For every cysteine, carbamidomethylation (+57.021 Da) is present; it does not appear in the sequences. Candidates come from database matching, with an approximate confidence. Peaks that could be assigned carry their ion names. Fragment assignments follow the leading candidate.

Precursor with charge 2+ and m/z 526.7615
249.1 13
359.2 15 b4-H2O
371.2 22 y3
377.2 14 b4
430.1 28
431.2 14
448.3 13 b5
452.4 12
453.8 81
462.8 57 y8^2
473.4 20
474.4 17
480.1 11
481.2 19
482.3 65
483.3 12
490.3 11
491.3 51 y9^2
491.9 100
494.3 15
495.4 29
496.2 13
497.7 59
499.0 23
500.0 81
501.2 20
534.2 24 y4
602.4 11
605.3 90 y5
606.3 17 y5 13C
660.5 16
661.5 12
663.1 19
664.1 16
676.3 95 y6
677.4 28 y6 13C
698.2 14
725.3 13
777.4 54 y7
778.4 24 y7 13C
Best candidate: AGFTAAYSEK(+8) [99%]
Modifications: a heavy SILAC label on K10
Calculated mass: 1051.5066 Da
Precursor error: +1.8 ppm
Cleavages seen: 7 of 9
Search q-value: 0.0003
Source protein: Cation-independent mannose-6-phosphate receptor (IGF2R, P11717)
Residues: 1536-1545
Protein's organism: Homo sapiens

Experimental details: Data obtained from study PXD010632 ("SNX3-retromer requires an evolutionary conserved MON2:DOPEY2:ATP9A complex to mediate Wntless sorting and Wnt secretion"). The material is from Homo sapiens. Sample conditions: strain: RPE-1; material: cell lysate; extract: GFP nanotrap immunoprecipitation; silac channels: GFP (light), GFP-SNX3 (medium), GFP-SNX12 (heavy). The digest was prepared with trypsin. Measured on LTQ Orbitrap Velos (CID). MS2 resolution: low (0.5 m/z tolerance).